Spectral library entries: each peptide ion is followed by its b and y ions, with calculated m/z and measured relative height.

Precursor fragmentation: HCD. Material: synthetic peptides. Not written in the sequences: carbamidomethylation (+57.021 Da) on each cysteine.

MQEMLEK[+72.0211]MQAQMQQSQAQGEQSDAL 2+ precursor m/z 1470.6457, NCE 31
#1 203.139|11 <y2>
#2 389.149|85 <b3>
#3 520.189|66 <b4>
#4 533.257|20 <y5>
#5 633.273|73 <b5>
#6 719.321|38 <y7>
#7 762.316|74 <b6>
#8 847.379|89 <y8>
#9 918.416|6 <y9>
#10 962.432|100 <b7>
#11 1046.475|10 <y10>
#12 1047.460|21 <b17++>
#13 1093.473|18 <b8>
#14 1133.507|34 <y11>
#15 1221.531|38 <b9>
#16 1261.566|40 <y12>
#17 1292.568|36 <b10>

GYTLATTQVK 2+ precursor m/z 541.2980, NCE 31
#1 147.113|47 <y1>
#2 221.092|54 <b2>
#3 246.181|10 <y2>
#4 322.140|39 <b3>
#5 324.190|1 <y6++>
#6 374.240|8 <y3>
#7 380.732|1 <y7++>
#8 435.224|1 <b4>
#9 475.287|14 <y4>
#10 512.787|2 <y9++>
#11 576.335|31 <y5>
#12 647.372|100 <y6>
#13 708.356|4 <b7>
#14 760.456|30 <y7>
#15 861.504|31 <y8>

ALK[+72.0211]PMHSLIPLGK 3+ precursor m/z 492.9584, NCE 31
#1 147.113|45 <y1>
#2 185.128|28 <b2>
#3 204.134|45 <y2>
#4 207.639|15 <y4++>
#5 317.218|5 <y3>
#6 364.239|3 <y7++>
#7 414.271|100 <y4>
#8 419.218|3 <b7++>
#9 432.769|25 <y8++>
#10 482.297|5 <b4>
#11 498.289|19 <y9++>
#12 527.355|10 <y5>
#13 532.302|3 <b9++>
#14 546.815|77 <y10++>
#15 613.338|10 <b5>
#16 646.873|66 <y11++>
#17 703.415|12 <y12++>
#18 727.471|29 <y7>
#19 750.397|1 <b6>
#20 837.429|1 <b7>
#21 864.530|15 <y8>
#22 995.571|1 <y9>
#23 1092.623|7 <y10>

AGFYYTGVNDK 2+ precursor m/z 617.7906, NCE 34
#1 129.066|17 <b2>
#2 147.113|55 <y1>
#3 262.140|18 <y2>
#4 276.134|54 <b3>
#5 376.183|52 <y3>
#6 439.198|9 <b4>
#7 475.251|10 <y4>
#8 532.273|47 <y5>
#9 553.761|5 <y9++>
#10 633.320|81 <y6>
#11 796.384|100 <y7>
#12 959.447|57 <y8>
#13 1163.537|6 <y10>